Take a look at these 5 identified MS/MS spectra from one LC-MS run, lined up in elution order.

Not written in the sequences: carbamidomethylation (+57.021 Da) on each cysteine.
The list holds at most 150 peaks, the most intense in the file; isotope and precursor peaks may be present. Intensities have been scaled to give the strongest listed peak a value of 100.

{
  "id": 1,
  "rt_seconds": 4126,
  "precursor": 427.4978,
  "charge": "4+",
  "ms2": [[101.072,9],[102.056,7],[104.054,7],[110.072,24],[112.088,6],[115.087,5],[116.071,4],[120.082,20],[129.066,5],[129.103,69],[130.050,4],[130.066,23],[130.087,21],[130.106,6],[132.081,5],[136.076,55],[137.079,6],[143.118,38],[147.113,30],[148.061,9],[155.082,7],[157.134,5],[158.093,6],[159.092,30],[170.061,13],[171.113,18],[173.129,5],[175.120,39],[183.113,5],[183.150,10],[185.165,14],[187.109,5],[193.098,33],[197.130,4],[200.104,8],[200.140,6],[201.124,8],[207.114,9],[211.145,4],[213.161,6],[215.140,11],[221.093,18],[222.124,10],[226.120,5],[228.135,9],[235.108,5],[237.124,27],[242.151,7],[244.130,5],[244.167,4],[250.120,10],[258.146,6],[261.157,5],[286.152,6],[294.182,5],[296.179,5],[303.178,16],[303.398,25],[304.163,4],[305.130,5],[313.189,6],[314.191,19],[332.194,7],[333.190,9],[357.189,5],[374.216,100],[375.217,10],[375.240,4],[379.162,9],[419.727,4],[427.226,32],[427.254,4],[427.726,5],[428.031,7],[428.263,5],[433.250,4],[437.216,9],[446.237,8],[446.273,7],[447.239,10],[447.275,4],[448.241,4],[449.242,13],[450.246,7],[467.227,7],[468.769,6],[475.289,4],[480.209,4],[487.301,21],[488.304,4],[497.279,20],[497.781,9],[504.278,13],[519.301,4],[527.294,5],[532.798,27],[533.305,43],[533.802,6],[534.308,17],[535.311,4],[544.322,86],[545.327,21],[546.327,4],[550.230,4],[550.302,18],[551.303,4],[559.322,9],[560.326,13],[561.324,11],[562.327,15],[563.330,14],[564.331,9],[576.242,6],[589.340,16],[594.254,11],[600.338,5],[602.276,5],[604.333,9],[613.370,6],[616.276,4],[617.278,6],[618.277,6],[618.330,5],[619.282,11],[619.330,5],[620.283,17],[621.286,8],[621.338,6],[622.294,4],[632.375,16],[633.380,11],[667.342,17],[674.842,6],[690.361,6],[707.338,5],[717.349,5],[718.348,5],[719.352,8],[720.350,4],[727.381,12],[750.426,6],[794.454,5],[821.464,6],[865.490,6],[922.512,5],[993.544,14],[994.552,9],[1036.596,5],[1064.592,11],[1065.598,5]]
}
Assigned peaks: 175.12 y1, 303.18 y2, 374.22 y3, 487.30 y4, 544.32 y5, 244.13 b2, 794.45 b7, 865.49 b8, 433.25 b8 2+, 468.77 b9 2+, 993.54 b10, 497.28 b10 2+, 1064.59 b11, 532.80 b11 2+, 158.09 y1-NH3, 286.15 y2-NH3, 357.19 y3-NH3, 527.29 y5-NH3, 226.12 b2-H2O, 1036.60 a11, 200.10 int AAG, 228.14 int GAV, 242.15 int VAA, 294.18 int PPV, 313.19 int LAQ, 101.07 imm(Q), 112.09 imm(R-NH3), 375.22 y3 isotope, 488.30 y4 isotope, 497.78 b10 2+ isotope, 545.33 y5 isotope, 546.33 y5 2nd isotope, 994.55 b10 isotope, 1065.60 b11 isotope
ID: DKTRPPVAAGAVGLAQR
Reliability: 98%
Calculated monoisotopic mass: 1705.9588 Da; Bond coverage: 11 of 16; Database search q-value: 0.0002; Neutral mass: 1705.962 Da; Peptide ends: one end was not made by the enzyme; Residues the ladder does not order: D1-K2, T3-V7

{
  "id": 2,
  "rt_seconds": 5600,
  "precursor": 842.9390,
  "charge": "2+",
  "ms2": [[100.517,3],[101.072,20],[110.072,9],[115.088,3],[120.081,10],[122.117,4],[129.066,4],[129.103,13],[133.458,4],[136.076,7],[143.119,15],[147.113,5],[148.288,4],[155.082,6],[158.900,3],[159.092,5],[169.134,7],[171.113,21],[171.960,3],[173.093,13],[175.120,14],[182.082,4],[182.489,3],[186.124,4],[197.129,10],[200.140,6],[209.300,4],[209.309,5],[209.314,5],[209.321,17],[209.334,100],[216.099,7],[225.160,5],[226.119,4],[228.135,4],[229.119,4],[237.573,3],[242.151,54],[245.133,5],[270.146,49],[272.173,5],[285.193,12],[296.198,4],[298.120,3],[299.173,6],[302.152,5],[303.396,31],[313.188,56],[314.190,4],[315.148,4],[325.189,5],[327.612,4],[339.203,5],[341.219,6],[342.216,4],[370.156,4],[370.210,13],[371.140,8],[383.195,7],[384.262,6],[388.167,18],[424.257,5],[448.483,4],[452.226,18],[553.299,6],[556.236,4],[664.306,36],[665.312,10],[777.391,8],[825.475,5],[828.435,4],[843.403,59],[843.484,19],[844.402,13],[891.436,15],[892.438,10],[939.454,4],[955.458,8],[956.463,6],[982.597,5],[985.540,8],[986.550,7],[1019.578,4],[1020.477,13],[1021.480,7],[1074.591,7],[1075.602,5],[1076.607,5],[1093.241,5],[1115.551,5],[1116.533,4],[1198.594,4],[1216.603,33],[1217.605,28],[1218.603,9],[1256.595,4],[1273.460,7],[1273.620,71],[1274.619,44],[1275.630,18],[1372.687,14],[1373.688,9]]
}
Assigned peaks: 175.12 y1, 452.23 y3, 664.31 y5, 777.39 y6, 891.44 y7, 1020.48 y8, 1216.60 y10, 1273.62 y11, 1372.69 y12, 171.11 b2, 242.15 b3, 313.19 b4, 1198.59 y10-H2O, 1256.60 y11-NH3, 143.12 a2, 285.19 a4, 228.14 int AVG, 299.17 int AAVG, 325.19 int NLP, 341.22 int VAAV, 383.20 int GPVE, 553.30 int PVENL, 136.08 imm(Y), 314.19 b4 isotope, 665.31 y5 isotope, 892.44 y7 isotope, 1021.48 y8 isotope, 1217.61 y10 isotope, 1218.60 y10 2nd isotope, 1274.62 y11 isotope, 1275.63 y11 2nd isotope, 1373.69 y12 isotope
ID: AVAAVGPVENLPDYNR
Reliability: 99%
Calculated monoisotopic mass: 1683.8580 Da; Bond coverage: 11 of 15; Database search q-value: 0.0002; Neutral mass: 1683.863 Da; Peptide ends: one end was not made by the enzyme; Residues the ladder does not order: A1-V2, P7-V8, P12-D13, Y14-N15

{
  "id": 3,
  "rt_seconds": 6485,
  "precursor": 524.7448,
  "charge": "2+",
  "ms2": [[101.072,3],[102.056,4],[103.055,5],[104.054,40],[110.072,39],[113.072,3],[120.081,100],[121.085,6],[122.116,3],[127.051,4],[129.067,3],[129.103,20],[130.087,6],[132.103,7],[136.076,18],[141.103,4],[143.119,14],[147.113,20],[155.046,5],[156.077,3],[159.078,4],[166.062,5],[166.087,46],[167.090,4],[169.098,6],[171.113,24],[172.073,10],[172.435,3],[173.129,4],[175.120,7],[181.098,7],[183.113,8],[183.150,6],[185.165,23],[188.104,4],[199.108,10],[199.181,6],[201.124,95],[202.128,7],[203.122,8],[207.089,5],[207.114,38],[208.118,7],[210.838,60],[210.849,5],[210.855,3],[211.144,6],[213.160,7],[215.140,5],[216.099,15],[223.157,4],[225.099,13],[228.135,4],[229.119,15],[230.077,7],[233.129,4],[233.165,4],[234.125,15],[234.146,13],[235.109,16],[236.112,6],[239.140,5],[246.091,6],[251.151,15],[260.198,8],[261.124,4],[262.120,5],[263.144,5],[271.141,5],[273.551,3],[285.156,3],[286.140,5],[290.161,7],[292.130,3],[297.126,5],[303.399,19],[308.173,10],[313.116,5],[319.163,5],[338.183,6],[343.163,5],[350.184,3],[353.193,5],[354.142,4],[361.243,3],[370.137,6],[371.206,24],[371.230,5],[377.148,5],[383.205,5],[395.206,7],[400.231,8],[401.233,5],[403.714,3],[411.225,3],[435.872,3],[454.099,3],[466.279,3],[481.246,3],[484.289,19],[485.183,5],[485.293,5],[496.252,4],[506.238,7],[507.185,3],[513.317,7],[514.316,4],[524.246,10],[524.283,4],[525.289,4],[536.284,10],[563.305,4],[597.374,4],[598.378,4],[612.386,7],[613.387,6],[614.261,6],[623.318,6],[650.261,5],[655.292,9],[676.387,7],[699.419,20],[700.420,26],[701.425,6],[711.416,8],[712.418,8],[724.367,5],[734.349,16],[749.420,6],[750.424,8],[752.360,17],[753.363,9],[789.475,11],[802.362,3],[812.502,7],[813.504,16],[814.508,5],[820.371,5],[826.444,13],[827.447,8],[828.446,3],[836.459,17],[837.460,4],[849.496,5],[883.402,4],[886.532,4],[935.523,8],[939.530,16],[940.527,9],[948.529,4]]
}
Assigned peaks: 166.09 y1, 297.13 y2, 650.26 y5, 820.37 y7, 229.12 b2, 286.14 b3, 536.28 b5, 623.32 b6, 752.36 b7, 883.40 b8, 802.36 y7-H2O, 734.35 b7-H2O, 201.12 a2, 724.37 a7, 308.17 int GIH, 338.18 int IHS, 354.14 int HSE, 395.21 int GIHS, 485.18 int HSEM, 102.06 imm(E), 104.05 imm(M), 110.07 imm(H), 120.08 imm(F), 121.09 imm(F) isotope, 167.09 y1 isotope, 202.13 a2 isotope, 753.36 b7 isotope
ID: DLGIHSEMF
Reliability: 85%
Calculated monoisotopic mass: 1047.4695 Da; Bond coverage: 7 of 8; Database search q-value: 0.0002; Neutral mass: 1047.475 Da; Peptide ends: one end was not made by the enzyme; Residues the ladder does not order: D1-L2

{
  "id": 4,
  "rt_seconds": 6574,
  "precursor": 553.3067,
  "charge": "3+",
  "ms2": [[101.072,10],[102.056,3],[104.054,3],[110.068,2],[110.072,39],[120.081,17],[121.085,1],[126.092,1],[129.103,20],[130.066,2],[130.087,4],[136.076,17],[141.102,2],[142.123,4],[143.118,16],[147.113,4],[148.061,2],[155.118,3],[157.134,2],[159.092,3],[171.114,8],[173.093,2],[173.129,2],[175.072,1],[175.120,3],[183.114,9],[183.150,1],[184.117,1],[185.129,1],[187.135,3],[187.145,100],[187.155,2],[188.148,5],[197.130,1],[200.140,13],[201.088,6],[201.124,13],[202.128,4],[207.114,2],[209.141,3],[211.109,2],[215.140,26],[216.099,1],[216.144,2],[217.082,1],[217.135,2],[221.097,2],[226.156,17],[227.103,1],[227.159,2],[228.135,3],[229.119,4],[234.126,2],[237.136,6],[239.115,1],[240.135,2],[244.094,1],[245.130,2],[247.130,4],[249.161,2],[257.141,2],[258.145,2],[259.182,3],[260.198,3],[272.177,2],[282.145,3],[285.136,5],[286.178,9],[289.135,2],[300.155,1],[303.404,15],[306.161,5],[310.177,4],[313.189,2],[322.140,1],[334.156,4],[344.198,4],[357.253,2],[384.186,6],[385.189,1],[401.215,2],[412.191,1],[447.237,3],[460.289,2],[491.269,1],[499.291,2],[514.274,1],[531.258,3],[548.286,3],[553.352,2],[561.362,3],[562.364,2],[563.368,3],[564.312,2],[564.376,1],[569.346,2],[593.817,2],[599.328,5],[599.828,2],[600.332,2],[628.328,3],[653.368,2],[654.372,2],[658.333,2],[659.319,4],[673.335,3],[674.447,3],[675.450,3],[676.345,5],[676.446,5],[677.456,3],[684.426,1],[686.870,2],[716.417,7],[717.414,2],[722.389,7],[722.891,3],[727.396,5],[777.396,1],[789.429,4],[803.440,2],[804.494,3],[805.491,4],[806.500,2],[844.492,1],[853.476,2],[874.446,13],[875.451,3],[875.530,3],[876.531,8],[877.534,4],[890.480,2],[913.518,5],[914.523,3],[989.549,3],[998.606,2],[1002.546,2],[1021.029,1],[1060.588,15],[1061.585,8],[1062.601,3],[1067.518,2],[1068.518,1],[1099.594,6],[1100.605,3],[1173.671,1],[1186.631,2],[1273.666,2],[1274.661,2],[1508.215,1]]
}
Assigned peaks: 148.06 y1, 247.13 y2, 384.19 y3, 531.26 y4, 777.40 y6, 874.45 y7, 1002.55 y8, 1099.59 y9, 1186.63 y10, 593.82 y10 2+, 1273.67 y11, 686.87 y12 2+, 722.39 y13 2+, 215.14 b2, 286.18 b3, 229.12 y2-H2O, 628.33 y11-H2O 2+, 197.13 b2-H2O, 187.15 a2, 143.12 int AV-CO, 157.13 int LA-CO, 171.11 int AV, 175.07 int SS, 185.13 int LA, 209.14 int HV-CO, 217.14 int PF-CO, 226.16 int PK, 237.14 int HV, 240.14 int AVS-H2O, 245.13 int PF, 257.14 int FH-CO, 258.15 int AVS, 285.14 int FH, 313.19 int SPK, 344.20 int PFV, 491.27 int PFVF, 569.35 int PKPFV, 716.42 int PKPFVF, 727.40 int PFVFHV, 102.06 imm(E), 110.07 imm(H), 120.08 imm(F), 121.09 imm(F) isotope, 188.15 a2 isotope, 216.14 b2 isotope, 227.16 int PK isotope, 385.19 y3 isotope, 717.41 int PKPFVF isotope, 722.89 y13 2+ isotope, 875.45 y7 isotope, 1100.61 y9 isotope, 1274.66 y11 isotope
ID: TLAVSSPKPFVFHVE
Reliability: 99%
Calculated monoisotopic mass: 1656.8875 Da; Bond coverage: 12 of 14; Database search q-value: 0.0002; Neutral mass: 1656.898 Da; Peptide ends: one end was not made by the enzyme; Residues the ladder does not order: T1-L2, F10-V11

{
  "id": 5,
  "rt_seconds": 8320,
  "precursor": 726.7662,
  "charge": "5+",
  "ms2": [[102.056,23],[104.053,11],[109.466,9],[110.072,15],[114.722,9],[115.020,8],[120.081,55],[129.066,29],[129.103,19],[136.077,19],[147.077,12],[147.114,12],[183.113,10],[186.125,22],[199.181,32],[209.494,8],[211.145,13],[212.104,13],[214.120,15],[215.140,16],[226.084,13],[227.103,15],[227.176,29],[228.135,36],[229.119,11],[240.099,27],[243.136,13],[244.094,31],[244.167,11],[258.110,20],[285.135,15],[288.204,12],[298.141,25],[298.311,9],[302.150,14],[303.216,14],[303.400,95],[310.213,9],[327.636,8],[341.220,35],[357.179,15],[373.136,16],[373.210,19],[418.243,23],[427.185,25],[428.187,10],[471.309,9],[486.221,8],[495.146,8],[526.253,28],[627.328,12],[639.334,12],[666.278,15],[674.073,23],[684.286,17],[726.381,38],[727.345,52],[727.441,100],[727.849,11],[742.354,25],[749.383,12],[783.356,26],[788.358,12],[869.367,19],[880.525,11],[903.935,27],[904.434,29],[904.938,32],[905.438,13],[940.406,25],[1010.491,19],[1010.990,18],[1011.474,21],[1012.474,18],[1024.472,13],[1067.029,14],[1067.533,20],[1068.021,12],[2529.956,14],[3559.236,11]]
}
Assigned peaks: 147.11 y1, 303.22 y2, 418.24 y3, 903.94 y15 2+, 1010.49 y17 2+, 1067.03 y18 2+, 749.38 y19 3+, 258.11 b2, 684.29 b6, 783.36 b7, 129.10 y1-H2O, 240.10 b2-H2O, 666.28 b6-H2O, 102.06 a1, 298.14 int PEA, 341.22 int LLN, 357.18 int IEN, 373.14 int ENE, 427.19 int PEAE, 486.22 int IENE, 526.25 int PEAEV, 639.33 int PEAEVI, 110.07 imm(H), 428.19 int PEAE isotope, 904.43 y15 2+ isotope, 904.94 y15 2+ 2nd isotope, 905.44 y15 2+ 3rd isotope, 1010.99 y17 2+ isotope, 1067.53 y18 2+ isotope
ID: EQPEAEVIENELLLNVGEICGHQELLHDDRK isolated at M+3
Reliability: 85%
Calculated monoisotopic mass: 3625.7682 Da; Bond coverage: 10 of 30; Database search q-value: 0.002; Neutral mass: 3628.795 Da (M+3 peak); Residues the ladder does not order: E1-Q2, P3-E6, I8-L12, N15-V16, G17-D28

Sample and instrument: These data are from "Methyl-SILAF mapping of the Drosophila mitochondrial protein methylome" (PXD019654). organism=Drosophila melanogaster. Protein digestion was performed with trypsin. Tandem mass spectra were obtained by HCD.